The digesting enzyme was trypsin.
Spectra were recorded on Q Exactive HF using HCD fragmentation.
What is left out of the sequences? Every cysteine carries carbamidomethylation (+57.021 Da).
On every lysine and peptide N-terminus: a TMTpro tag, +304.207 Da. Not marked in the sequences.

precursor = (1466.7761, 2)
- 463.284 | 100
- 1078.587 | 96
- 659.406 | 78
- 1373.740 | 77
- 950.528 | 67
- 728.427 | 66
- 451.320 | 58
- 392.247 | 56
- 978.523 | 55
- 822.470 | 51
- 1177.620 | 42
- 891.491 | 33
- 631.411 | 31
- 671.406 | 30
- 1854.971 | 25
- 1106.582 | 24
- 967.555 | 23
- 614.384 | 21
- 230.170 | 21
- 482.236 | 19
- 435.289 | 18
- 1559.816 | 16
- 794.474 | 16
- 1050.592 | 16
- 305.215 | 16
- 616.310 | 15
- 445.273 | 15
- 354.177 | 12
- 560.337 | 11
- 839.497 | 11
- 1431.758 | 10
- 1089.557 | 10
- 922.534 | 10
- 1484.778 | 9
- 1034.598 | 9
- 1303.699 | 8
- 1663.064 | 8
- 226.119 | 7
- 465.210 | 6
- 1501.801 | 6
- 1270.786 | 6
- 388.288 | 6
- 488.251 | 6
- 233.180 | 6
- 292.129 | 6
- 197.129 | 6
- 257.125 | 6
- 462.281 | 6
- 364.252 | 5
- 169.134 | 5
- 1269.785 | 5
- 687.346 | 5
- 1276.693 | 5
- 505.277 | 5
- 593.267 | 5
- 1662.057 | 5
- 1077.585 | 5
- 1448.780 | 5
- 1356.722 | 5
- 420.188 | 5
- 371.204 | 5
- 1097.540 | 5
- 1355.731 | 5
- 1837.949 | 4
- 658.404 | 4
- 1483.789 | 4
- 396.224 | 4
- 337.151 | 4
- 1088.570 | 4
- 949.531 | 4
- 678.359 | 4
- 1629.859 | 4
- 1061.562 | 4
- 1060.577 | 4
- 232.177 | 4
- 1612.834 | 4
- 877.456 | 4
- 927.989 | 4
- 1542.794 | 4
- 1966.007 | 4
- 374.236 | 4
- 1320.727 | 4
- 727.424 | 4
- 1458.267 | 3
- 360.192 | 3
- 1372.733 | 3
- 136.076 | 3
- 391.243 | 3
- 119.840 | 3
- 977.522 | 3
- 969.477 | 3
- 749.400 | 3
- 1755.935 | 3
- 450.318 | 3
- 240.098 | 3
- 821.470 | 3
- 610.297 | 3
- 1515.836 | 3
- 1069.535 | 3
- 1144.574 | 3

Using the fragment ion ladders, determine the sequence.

With m/z 1466.7761 and charge 2+, the precursor has a neutral mass of 2931.538 Da.

The y ladder begins at 19.018 (water plus a proton) and is read from the C-terminus:
y1 451.320: +432.302 = K(+304.21)
y2 614.384: +163.064 = Y
y3 671.406: +57.022 = G
y4 728.427: +57.021 = G
y5 891.491: +163.064 = Y
y6 978.523: +87.032 = S
y7 1106.582: +128.059 = Q
y8 1177.620: +71.038 = A
y9 1276.693: +99.073 = V
y10 1373.740: +97.047 = P
y11 1501.801: +128.061 = Q
y12 1629.859: +128.058 = Q
y14 1854.971: +225.112 = perhaps P + Q (order unknown)
The whole peptide (MH+) lies 1077.57 above the last y ion, matching an unresolved gap

b series | from N-terminus | start H+ (1.007):
b1 392.247: +391.240 = S with the terminal +304.21
b2 463.284: +71.037 = A
b3 560.337: +97.053 = P
b4 659.406: +99.069 = V
b5 822.470: +163.064 = Y
b6 950.528: +128.058 = Q
b7 1078.587: +128.059 = Q
b9 1303.699: +225.112 = perhaps P + Q (order unknown)
b10 1431.758: +128.059 = Q
b11 1559.816: +128.058 = Q
b13 1755.935: +196.119 = perhaps P + V (order unknown)

That gives SAPVYQQ<gap 225.112>QQPVAQSYGGYK; these steps do not settle the rest.

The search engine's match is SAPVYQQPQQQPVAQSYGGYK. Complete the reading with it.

225.112: PQ, 225.111 by calculation
The whole peptide comes to 2931.538 Da, against 2931.538 measured.

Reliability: very high
Explained peaks: 451.320: y1 | 614.384: y2 | 671.406: y3 | 728.427: y4 | 891.491: y5 | 978.523: y6 | 1106.582: y7 | 1177.620: y8 | 1276.693: y9 | 1373.740: y10 | 1501.801: y11 | 1629.859: y12 | 1854.971: y14 | 927.989: y14^2 | 392.247: b1 | 463.284: b2 | 560.337: b3 | 659.406: b4 | 822.470: b5 | 950.528: b6 | 1078.587: b7 | 1303.699: b9 | 1431.758: b10 | 1559.816: b11 | 1755.935: b13 | 1088.570: y7-H2O | 1089.557: y7-NH3 | 1355.731: y10-H2O | 1356.722: y10-NH3 | 1483.789: y11-H2O | 1484.778: y11-NH3 | 1612.834: y12-NH3 | 1837.949: y14-NH3 | 1966.007: y15-NH3 | 445.273: b2-H2O | 1060.577: b7-H2O | 1061.562: b7-NH3 | 1542.794: b11-NH3 | 364.252: a1 | 435.289: a2 | 631.411: a4 | 794.474: a5 | 922.534: a6 | 1050.592: a7 | 1458.267: p-NH3^2 | 169.134: internal-PV-CO | 197.129: internal-PV | 226.119: internal-QP | 257.125: internal-QQ | 292.129: internal-YQ | 354.177: internal-QQP | 360.192: internal-PVY | 396.224: internal-QPVA | 420.188: internal-YQQ | 482.236: internal-QQPQ | 488.251: internal-PVYQ | 616.310: internal-PVYQQ | 678.359: internal-PQQQPV | 136.076: Imm-Y | 305.215: whole tag